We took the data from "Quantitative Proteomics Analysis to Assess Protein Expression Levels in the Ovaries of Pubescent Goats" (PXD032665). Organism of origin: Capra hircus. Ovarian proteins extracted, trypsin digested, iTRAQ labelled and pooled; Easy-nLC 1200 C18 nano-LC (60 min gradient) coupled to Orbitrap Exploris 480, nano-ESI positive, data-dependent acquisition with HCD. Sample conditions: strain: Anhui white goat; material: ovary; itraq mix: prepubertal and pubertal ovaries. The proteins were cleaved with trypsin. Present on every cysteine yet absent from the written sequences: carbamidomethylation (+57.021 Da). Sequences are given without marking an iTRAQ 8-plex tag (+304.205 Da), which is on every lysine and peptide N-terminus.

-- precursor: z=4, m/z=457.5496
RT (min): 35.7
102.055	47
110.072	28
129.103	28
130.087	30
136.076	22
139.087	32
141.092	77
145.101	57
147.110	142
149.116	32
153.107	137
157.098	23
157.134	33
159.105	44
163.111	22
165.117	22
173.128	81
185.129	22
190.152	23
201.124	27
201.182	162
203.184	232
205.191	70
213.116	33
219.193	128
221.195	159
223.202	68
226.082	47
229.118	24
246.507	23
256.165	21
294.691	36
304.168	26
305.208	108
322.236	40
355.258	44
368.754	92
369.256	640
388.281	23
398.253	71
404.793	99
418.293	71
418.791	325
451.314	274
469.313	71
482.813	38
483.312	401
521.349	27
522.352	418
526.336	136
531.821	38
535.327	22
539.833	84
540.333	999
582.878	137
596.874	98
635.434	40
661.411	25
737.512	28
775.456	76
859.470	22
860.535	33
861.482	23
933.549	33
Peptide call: KVENLIAK
Reliability: 0.99
Mods: only the fixed ones
Elemental formula: C62[13C]21H147N20[15N]3O21
Calculated monoisotopic mass: 1826.1757 Da
Intensity explained: 54%
Bonds covered: 7 of 7
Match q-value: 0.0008
Order not fixed by the main ion series: none
Fragment matches: b4^2 at 540.333, b1^2 at 369.256, y2 at 522.352, b3^2 at 483.312, b2^2 at 418.791, y1 at 451.314, whole tag at 305.208, b5^2 at 596.874, imm. E at 102.055, y3 at 635.434, b4-NH3^2 at 531.821, internal IA-CO at 157.134, b1 at 737.512, internal VE at 229.118, internal IA at 185.129